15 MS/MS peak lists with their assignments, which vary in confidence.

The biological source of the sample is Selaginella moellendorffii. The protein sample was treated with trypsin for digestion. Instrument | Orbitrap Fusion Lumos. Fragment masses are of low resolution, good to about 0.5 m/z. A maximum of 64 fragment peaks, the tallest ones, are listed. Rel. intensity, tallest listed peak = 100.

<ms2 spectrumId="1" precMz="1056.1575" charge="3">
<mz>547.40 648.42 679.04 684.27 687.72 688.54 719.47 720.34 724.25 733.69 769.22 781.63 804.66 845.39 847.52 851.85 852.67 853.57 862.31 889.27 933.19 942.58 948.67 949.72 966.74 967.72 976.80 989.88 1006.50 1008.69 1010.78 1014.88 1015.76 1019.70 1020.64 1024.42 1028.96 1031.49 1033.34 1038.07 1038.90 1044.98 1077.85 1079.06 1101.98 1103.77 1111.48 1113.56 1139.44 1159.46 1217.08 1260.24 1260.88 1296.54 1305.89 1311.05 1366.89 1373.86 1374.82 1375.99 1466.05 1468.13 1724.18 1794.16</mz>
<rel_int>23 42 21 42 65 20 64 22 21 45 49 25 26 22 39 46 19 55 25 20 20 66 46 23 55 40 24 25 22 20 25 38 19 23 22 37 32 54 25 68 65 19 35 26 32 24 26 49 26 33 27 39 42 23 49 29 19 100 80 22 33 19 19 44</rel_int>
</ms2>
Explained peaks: 547.40 -> y5, 648.42 -> y6, 719.47 -> y7, 847.52 -> y8, 948.67 -> y9, 1373.86 -> y13, 851.85 -> y17++, 1028.96 -> y21++, 942.58 -> b10, 1366.89 -> b15, 733.69 -> b16++, 769.22 -> b17++, 804.66 -> b18++, 862.31 -> b19++, 1260.24 -> b27++, 1311.05 -> b28++, 720.34 -> y7 iso1, 949.72 -> y9 iso1, 1374.82 -> y13 iso1
Best match: QAGTEAPSAEPAANAVAADAPAQETQATGDAER 90%

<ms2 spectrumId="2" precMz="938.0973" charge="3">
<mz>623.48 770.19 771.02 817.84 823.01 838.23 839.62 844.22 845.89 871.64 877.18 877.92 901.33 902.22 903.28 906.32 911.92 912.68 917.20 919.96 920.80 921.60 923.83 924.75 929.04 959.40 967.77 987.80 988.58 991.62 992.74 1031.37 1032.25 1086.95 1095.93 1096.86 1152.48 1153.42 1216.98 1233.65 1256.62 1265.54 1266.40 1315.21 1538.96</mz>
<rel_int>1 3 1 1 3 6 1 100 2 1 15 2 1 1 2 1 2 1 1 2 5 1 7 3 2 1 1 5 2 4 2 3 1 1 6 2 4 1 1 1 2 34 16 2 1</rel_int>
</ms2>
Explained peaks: 991.62 -> y8, 923.83 -> y16++, 987.80 -> y18++, 1031.37 -> y19++, 1095.93 -> y20++, 1152.48 -> y21++, 1265.54 -> y23++, 877.18 -> y24+++ or y7-NH3, 992.74 -> y8 iso1
Best match: LAVPEIESGAPDSMHATDPM[Oxidation]VEDTQR 75%; alternatively LAVPEIESGAPDSM[Oxidation]HATDPMVEDTQR 15%

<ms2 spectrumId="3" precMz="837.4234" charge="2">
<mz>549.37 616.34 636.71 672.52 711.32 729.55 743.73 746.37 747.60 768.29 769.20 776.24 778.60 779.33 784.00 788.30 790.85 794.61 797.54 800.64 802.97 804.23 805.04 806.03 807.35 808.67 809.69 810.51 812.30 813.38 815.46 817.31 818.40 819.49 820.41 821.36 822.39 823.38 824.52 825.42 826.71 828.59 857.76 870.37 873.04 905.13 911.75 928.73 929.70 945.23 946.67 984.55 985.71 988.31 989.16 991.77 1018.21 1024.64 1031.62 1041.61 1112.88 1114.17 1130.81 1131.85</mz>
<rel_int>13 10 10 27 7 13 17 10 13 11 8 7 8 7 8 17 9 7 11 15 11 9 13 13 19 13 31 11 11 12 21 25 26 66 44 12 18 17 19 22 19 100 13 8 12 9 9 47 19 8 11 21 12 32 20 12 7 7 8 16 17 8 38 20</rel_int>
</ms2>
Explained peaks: 672.52 -> y6, 743.73 -> y7, 857.76 -> y8, 928.73 -> y9, 1041.61 -> y10, 1112.88 -> y11, 746.37 -> b8, 1024.64 -> y10-NH3, 616.34 -> b7-NH3, 984.55 -> b11-H2O, 828.59 -> parent-H2O++, 929.70 -> y9 iso1, 985.71 -> b11-H2O iso1
Best match: QSSSGDAIANAPVIESK 90%

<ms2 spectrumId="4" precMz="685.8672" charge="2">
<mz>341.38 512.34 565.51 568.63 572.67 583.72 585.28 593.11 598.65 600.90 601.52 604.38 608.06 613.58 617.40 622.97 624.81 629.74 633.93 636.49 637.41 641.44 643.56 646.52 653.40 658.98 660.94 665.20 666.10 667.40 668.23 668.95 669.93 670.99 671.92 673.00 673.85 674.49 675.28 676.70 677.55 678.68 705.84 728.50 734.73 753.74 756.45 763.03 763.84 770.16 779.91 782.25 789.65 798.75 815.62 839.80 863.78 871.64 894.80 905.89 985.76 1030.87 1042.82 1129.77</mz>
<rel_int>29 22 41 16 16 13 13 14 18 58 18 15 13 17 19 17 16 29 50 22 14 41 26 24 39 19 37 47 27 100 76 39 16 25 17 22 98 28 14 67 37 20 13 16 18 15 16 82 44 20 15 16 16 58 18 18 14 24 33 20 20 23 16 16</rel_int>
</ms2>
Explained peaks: 341.38 -> y3, 643.56 -> y6, 871.64 -> y8, 985.76 -> y9, 1042.82 -> y10, 1129.77 -> y11, 565.51 -> y11++, 600.90 -> y12++, 636.49 -> y13++, 613.58 -> b7, 728.50 -> b8, 815.62 -> b9, 676.70 -> parent-H2O++
Best match: VAASGNLDSSKPPK 99%

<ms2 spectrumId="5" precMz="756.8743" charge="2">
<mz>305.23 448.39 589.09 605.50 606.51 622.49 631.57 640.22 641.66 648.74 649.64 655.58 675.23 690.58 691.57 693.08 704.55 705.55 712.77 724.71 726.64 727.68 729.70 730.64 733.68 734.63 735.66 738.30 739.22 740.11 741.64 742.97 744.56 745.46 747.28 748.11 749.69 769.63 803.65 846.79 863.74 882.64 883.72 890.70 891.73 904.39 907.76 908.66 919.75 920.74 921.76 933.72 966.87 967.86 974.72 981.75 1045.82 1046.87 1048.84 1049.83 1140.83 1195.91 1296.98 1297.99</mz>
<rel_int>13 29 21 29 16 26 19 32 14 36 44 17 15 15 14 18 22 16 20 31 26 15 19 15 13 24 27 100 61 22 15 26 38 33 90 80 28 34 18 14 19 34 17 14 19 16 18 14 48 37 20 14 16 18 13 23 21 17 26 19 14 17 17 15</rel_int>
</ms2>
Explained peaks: 622.49 -> y5, 769.63 -> y6, 882.64 -> y7, 981.75 -> y8, 631.57 -> b6, 744.56 -> b7, 891.73 -> b8, 974.72 -> b9-H2O, 883.72 -> y7 iso1
Best match: SDSLEVLFTQAM[Oxidation]R 90%

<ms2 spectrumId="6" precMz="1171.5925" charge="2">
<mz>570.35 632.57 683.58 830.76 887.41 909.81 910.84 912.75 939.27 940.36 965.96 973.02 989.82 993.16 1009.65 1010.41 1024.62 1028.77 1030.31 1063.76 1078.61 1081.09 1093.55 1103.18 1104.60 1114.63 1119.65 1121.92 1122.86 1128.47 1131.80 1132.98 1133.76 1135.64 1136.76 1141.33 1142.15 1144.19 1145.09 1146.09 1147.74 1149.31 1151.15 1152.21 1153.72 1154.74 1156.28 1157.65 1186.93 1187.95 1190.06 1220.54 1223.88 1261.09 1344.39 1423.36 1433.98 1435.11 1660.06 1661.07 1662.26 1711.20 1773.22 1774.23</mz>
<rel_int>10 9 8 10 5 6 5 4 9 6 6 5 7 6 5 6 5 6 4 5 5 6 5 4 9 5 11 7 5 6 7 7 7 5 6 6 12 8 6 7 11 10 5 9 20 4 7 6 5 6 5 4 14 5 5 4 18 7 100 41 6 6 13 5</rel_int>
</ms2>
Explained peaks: 632.57 -> y6, 1223.88 -> y12, 1433.98 -> y14, 1660.06 -> y16, 830.76 -> y16++, 1773.22 -> y17, 887.41 -> y17++, 570.35 -> b5, 683.58 -> b6, 909.81 -> b8, 1119.65 -> b10, 1711.20 -> b16, 1435.11 -> y14 iso1, 1661.07 -> y16 iso1, 1774.23 -> y17 iso1
Best match: IVDEIIPEPLGGAQYDPETASK 90%

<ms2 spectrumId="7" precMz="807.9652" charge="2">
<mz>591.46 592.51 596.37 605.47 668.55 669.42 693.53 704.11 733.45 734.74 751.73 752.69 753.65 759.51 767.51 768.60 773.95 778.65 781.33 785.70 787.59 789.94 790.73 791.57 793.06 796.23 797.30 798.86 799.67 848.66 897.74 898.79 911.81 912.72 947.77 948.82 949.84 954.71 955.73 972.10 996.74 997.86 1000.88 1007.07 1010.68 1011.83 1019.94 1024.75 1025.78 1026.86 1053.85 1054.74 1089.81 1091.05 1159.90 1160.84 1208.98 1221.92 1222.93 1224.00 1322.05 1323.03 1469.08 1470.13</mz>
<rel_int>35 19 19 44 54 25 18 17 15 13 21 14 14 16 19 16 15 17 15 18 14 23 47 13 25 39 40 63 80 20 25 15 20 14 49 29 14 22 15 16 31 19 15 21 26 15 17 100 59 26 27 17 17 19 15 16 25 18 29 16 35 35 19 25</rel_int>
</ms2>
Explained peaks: 591.46 -> y5, 848.66 -> y8, 947.77 -> y9, 1159.90 -> y11, 668.55 -> b6, 767.51 -> b7, 911.81 -> b9, 1024.75 -> b10, 1208.98 -> b12, 1322.05 -> b13, 1469.08 -> b14, 798.86 -> parent-H2O++, 669.42 -> b6 iso1, 912.72 -> b9 iso1, 948.82 -> y9 iso1, 1025.78 -> b10 iso1, 1323.03 -> b13 iso1
Best match: VLSRPDVGSLPSIFK 99%

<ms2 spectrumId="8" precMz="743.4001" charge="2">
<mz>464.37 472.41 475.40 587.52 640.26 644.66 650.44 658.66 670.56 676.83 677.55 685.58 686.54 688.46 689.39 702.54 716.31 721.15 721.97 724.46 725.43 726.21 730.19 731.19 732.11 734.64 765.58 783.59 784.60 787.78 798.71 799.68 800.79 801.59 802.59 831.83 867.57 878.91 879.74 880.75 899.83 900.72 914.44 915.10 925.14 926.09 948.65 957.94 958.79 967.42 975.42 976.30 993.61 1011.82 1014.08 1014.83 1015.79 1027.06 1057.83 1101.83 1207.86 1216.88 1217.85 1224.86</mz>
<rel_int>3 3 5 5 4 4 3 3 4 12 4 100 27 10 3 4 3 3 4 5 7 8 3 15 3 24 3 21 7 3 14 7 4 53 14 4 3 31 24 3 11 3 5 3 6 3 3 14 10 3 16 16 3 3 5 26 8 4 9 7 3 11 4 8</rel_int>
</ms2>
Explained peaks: 475.40 -> y4, 685.58 -> y6, 798.71 -> y7, 899.83 -> y8, 1014.83 -> y9, 1101.83 -> y10, 1216.88 -> y11, 472.41 -> b5, 587.52 -> b6, 688.46 -> b7, 801.59 -> b8, 1011.82 -> b10, 1224.86 -> b12, 670.56 -> b7-H2O, 783.59 -> b8-H2O, 1207.86 -> b12-NH3, 734.64 -> parent-H2O++, 686.54 -> y6 iso1, 689.39 -> b7 iso1, 784.60 -> b8-H2O iso1, 799.68 -> y7 iso1, 802.59 -> b8 iso1, 900.72 -> y8 iso1, 1015.79 -> y9 iso1, 1217.85 -> y11 iso1
Best match: GLVDSDTLPINVSR 99%

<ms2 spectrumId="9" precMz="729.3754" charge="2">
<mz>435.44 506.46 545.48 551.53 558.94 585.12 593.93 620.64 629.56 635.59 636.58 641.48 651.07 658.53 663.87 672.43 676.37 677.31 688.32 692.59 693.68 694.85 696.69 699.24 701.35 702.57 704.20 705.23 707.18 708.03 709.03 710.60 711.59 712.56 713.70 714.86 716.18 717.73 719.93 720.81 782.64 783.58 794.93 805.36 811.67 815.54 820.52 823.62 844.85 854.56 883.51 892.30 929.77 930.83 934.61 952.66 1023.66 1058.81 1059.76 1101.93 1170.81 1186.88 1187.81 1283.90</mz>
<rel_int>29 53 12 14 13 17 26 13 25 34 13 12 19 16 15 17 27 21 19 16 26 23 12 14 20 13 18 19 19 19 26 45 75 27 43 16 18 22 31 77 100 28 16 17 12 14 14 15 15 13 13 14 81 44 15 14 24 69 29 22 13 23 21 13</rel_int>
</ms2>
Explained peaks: 435.44 -> y3, 506.46 -> y4, 635.59 -> y5, 782.64 -> y6, 929.77 -> y7, 1058.81 -> y8, 1186.88 -> y9, 629.56 -> y10++, 823.62 -> b7, 952.66 -> b8, 1023.66 -> b9, 1170.81 -> b10, 1283.90 -> b11, 658.53 -> b6-H2O, 934.61 -> b8-H2O, 720.81 -> parent-H2O++, 636.58 -> y5 iso1, 783.58 -> y6 iso1, 930.83 -> y7 iso1, 1059.76 -> y8 iso1, 1187.81 -> y9 iso1
Best match: LSAQEFFEAFLR 99%

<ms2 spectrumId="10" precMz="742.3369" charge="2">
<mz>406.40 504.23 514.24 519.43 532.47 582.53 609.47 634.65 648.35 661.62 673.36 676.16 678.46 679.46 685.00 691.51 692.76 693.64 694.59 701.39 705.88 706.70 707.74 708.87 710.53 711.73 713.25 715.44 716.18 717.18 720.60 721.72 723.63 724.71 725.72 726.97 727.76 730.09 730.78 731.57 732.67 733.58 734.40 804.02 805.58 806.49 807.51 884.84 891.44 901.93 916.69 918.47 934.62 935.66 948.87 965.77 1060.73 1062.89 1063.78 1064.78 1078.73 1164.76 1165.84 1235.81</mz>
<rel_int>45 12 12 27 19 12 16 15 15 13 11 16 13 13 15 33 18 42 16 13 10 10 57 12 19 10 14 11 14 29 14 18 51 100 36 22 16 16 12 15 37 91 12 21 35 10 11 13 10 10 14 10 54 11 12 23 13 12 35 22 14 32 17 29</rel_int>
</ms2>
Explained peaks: 406.40 -> y4, 519.43 -> y5, 691.51 -> y7, 805.58 -> y8, 934.62 -> y9, 1063.78 -> y10, 1164.76 -> y11, 1235.81 -> y12, 679.46 -> b6, 1078.73 -> b10, 532.47 -> b5-H2O, 1060.73 -> b10-H2O, 733.58 -> parent-H2O++, 806.49 -> y8 iso1, 935.66 -> y9 iso1, 1064.78 -> y10 iso1, 1165.84 -> y11 iso1
Best match: FTATEENGDIGSSR 99%

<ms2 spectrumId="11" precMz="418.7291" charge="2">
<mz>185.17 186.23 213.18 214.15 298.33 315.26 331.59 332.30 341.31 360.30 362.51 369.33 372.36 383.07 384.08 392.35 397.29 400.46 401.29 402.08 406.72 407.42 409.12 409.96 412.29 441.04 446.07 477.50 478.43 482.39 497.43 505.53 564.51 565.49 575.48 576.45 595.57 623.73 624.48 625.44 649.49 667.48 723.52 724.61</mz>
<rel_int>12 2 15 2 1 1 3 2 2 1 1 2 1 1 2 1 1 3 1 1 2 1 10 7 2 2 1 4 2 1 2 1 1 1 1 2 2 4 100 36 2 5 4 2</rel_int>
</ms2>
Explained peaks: 477.50 -> y5, 624.48 -> y6, 723.52 -> y7, 213.18 -> b2, 185.17 -> a2, 332.30 -> a3, 478.43 -> y5 iso1, 625.44 -> y6 iso1, 724.61 -> y7 iso1
Best match: IVFSDGAK 75%

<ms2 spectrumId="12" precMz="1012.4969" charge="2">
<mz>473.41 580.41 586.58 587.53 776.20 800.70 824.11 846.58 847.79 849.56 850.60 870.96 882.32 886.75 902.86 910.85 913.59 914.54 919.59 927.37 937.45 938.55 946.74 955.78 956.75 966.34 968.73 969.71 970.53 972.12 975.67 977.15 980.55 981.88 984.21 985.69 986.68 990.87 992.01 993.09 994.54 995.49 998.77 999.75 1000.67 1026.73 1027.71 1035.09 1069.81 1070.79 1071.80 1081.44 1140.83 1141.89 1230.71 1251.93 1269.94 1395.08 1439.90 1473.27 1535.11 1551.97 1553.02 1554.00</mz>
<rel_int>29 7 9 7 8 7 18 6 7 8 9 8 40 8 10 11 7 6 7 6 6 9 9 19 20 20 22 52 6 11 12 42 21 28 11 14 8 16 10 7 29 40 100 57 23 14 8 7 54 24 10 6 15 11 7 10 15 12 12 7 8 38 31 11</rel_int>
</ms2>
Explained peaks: 473.41 -> y4, 586.58 -> y5, 800.70 -> y7, 998.77 -> y9, 1069.81 -> y10, 1140.83 -> y11, 1269.94 -> y12, 955.78 -> b8, 1026.73 -> b9, 1551.97 -> b14, 1251.93 -> y12-H2O, 937.45 -> b8-H2O, 999.75 -> y9 iso1, 1027.71 -> b9 iso1, 1070.79 -> y10 iso1, 1141.89 -> y11 iso1, 1553.02 -> b14 iso1
Best match: LYEFSDEAAPTDVLPTQK 90%

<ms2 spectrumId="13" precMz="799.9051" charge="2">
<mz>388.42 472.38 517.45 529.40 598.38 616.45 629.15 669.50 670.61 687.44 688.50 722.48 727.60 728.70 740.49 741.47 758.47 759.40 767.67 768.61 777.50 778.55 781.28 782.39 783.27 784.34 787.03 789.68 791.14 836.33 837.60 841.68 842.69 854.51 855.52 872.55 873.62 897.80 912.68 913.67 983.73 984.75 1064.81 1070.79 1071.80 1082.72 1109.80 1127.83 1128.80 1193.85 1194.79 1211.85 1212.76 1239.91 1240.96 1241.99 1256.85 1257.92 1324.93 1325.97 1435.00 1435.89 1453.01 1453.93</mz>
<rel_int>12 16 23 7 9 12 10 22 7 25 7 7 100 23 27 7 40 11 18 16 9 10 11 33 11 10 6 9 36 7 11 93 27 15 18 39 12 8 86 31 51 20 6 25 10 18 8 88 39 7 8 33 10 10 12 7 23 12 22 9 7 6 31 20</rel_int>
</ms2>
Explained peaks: 388.42 -> y3, 517.45 -> y4, 727.60 -> y6, 841.68 -> y7, 912.68 -> y8, 983.73 -> y9, 1070.79 -> y10, 1127.83 -> y11, 1256.85 -> y12, 629.15 -> y12++, 472.38 -> b5, 529.40 -> b6, 616.45 -> b7, 687.44 -> b8, 758.47 -> b9, 872.55 -> b10, 1082.72 -> b12, 1211.85 -> b13, 1324.93 -> b14, 1453.01 -> b15, 1109.80 -> y11-H2O, 598.38 -> b7-H2O, 669.50 -> b8-H2O, 740.49 -> b9-H2O, 854.51 -> b10-H2O, 855.52 -> b10-NH3, 1064.81 -> b12-H2O, 1193.85 -> b13-H2O, 1194.79 -> b13-NH3, 1435.00 -> b15-H2O, 791.14 -> parent-H2O++, 670.61 -> b8-H2O iso1, 688.50 -> b8 iso1, 728.70 -> y6 iso1, 741.47 -> b9-H2O iso1, 759.40 -> b9 iso1, 842.69 -> y7 iso1, 873.62 -> b10 iso1, 913.67 -> y8 iso1, 984.75 -> y9 iso1, 1071.80 -> y10 iso1, 1128.80 -> y11 iso1, 1212.76 -> b13 iso1, 1257.92 -> y12 iso1, 1325.97 -> b14 iso1, 1453.93 -> b15 iso1
Best match: GGDLEGSAANPLELQK 99%

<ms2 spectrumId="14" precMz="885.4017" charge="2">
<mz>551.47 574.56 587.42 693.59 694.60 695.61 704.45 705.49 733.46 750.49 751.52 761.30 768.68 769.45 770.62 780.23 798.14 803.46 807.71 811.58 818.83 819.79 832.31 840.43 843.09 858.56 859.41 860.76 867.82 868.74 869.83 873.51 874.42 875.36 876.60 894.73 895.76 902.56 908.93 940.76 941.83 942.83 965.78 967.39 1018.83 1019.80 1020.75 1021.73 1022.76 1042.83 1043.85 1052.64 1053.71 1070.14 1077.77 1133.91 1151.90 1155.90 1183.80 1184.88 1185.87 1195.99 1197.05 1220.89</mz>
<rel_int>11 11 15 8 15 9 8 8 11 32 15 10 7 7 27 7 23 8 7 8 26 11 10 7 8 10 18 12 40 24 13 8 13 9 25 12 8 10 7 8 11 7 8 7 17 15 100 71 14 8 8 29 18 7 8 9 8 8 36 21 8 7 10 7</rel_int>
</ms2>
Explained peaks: 551.47 -> y5, 693.59 -> y7, 1020.75 -> y10, 1183.80 -> y11, 587.42 -> b5, 750.49 -> b6, 1077.77 -> b9, 733.46 -> b6-NH3, 876.60 -> parent-H2O++, 751.52 -> b6 iso1, 1021.73 -> y10 iso1, 1184.88 -> y11 iso1
Best match: DLDNEYPTEAAFSAAR 90%

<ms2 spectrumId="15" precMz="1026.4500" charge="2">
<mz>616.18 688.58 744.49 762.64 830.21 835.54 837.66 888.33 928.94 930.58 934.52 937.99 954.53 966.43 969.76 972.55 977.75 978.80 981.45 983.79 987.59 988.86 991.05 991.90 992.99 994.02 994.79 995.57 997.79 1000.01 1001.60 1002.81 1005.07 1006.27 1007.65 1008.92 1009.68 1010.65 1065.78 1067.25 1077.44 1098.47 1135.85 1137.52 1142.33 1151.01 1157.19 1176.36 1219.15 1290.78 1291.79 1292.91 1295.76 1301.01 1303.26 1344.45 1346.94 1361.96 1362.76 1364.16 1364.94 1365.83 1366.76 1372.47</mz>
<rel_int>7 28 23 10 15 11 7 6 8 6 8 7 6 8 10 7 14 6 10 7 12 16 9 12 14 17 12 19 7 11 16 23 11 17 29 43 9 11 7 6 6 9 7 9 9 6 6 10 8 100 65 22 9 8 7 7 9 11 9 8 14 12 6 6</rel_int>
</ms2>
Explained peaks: 688.58 -> y6, 835.54 -> y7, 1065.78 -> y9, 1290.78 -> y11, 1361.96 -> y12, 762.64 -> b7, 987.59 -> b9, 1364.94 -> b12, 744.49 -> b7-H2O, 969.76 -> b9-H2O, 1291.79 -> y11 iso1, 1362.76 -> y12 iso1, 1365.83 -> b12 iso1
Best match: SMLETEAPQETM[Oxidation]PDTEAR 90%